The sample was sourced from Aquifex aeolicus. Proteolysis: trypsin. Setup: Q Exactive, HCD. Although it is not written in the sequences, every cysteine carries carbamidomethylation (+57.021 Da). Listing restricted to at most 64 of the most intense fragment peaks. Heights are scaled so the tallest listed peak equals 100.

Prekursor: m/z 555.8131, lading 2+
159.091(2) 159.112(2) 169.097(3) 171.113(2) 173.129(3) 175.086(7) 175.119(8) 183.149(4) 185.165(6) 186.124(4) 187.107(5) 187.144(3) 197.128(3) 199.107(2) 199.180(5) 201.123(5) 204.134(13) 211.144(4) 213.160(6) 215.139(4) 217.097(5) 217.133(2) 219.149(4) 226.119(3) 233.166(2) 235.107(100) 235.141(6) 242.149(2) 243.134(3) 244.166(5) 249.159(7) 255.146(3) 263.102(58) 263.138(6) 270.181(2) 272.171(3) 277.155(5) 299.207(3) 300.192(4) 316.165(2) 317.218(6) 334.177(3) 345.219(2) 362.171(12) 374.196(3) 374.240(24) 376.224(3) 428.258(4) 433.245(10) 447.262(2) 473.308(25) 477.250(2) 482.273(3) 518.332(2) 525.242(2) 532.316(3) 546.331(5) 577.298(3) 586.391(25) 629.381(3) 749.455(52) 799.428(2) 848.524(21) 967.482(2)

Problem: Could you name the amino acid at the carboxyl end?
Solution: Lysine, written K.

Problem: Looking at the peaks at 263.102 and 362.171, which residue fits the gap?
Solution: The gap amounts to 99.069; the matching residue is valine (V) at residue mass 99.068.

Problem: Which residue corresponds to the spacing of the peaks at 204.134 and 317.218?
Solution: The two peaks differ by 113.084; this matches leucine or isoleucine (L/I), residue mass 113.084.

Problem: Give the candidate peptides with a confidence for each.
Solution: DFVYIVGLGK 99%

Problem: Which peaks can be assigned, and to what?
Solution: 235.107 a(2), 263.102 b(2), 749.455 y(7), 473.308 y(5), 586.391 y(6), 374.240 y(4), 848.524 y(8), 204.134 y(2), 362.171 b(3), 433.245 internal-YIVG, 249.159 internal-YI-CO, 317.218 y(3), 185.165 internal-IV-CO, 213.160 internal-IV, 263.138 internal-VY, 277.155 internal-YI, 187.107 y(2)-NH3, 186.124 y(2)-H2O, 300.192 y(3)-NH3, 376.224 internal-VYI, 334.177 a(3), 299.207 y(3)-H2O, 171.113 internal-GL, 270.181 internal-IVG

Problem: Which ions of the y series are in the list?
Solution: y2, y3, y4, y5, y6, y7 and y8.

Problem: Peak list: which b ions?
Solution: b2 and b3.

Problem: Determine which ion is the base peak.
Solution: The ion at m/z 235.107 is a(2), corresponding to the first 2 residues (DF), charge 1+, minus CO.